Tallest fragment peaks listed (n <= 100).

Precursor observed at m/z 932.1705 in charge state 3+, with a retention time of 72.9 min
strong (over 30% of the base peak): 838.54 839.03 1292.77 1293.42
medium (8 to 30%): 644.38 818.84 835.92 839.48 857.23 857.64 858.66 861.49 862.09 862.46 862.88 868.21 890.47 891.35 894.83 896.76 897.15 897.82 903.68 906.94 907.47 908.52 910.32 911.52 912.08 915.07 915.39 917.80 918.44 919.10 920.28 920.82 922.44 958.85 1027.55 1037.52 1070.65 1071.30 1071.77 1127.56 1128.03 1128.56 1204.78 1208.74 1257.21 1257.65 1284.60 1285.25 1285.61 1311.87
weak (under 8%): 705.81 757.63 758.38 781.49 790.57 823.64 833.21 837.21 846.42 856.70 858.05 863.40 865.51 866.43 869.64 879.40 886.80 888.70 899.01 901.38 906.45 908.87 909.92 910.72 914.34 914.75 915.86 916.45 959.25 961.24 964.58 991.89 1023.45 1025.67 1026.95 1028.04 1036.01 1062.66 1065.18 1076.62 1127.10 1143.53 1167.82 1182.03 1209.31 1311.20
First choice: LIDSIISHGSFLTNC[+57.0215]LIEHSIVGIR (90%)
PTMs: carbamidomethylation on C15
Precursor mass error: +1.8 ppm
Intensity explained: 8%
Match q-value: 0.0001
Observed mass: 2793.490 Da
Peak annotations: [(644.38, "y6"), (781.49, "y7"), (910.32, "y8"), (958.85, "y17++"), (1070.65, "y19++"), (1127.10, "y20++"), (1284.60, "y23++"), (879.40, "b8"), (861.49, "b8-H2O")]

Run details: Species sampled: Arabidopsis thaliana. Sample details: strain: Col-0; material: seedlings; time: 12 days growth; extract: Strep-Tactin affinity purification of TST-AGO1 complexes. Enzyme: trypsin. Spectra from Orbitrap Fusion, fragmentation method CID. MS2 resolution: low (0.5 m/z tolerance).